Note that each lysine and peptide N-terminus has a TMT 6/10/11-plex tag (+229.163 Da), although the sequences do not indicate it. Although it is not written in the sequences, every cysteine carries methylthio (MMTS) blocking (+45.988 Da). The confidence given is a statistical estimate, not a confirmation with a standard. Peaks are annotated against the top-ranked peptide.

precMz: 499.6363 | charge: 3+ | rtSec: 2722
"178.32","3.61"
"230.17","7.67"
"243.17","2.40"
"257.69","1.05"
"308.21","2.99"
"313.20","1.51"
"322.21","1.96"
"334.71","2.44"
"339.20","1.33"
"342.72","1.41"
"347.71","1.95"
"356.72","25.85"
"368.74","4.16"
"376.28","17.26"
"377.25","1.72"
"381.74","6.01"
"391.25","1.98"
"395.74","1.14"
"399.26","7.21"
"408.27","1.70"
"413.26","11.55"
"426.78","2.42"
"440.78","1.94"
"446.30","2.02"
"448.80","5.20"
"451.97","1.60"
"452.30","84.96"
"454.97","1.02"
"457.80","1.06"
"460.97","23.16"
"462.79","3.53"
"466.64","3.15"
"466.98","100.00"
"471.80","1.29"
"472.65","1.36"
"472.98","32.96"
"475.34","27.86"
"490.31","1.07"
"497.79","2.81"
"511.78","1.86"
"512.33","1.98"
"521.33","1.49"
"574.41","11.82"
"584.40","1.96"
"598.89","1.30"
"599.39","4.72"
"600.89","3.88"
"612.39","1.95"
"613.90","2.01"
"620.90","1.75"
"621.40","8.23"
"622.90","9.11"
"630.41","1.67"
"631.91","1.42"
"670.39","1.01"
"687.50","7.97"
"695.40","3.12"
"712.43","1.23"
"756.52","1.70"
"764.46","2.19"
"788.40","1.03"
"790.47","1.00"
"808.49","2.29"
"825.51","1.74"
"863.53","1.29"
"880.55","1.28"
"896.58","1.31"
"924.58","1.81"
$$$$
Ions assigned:
y1+ +K: 376.28
y2+ +V: 475.34
y3+ +V: 574.41
y4+ +L: 687.50
b2++ +VR: 243.17
b4++ +GT: 322.21
b7++ +S[+79.9663]LV: 511.78
y5-H3PO4+: 756.52
b4-H2O++: 313.20
b5-H3PO4+: 712.43
b5-H3PO4++: 356.72
b6-H3PO4+: 825.51
b6-H3PO4++: 413.26
b7-H3PO4+: 924.58
b7-H3PO4++: 462.79
b8-H3PO4++: 512.33
prec-H3PO4+++: 466.98
cleaved tag: 230.17
Hits:
1) VRGTS[+79.9663]LVVK | 0.75
2) VRGT[+79.9663]SLVVK | 0.20
Protein match: Titin (Ttn, A2ASS6)
Organism: Mus musculus

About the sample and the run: Organism: Mus musculus. The sample: strain: C57BL/6J; material: quadriceps muscle; extract: TiO2 phosphopeptide enrichment (acetyl-lysine flow-through); sex: female; mixed groups: young, aged, aged + Corylin, pooled reference. The protease here was trypsin. Spectra were acquired on Orbitrap Fusion Lumos.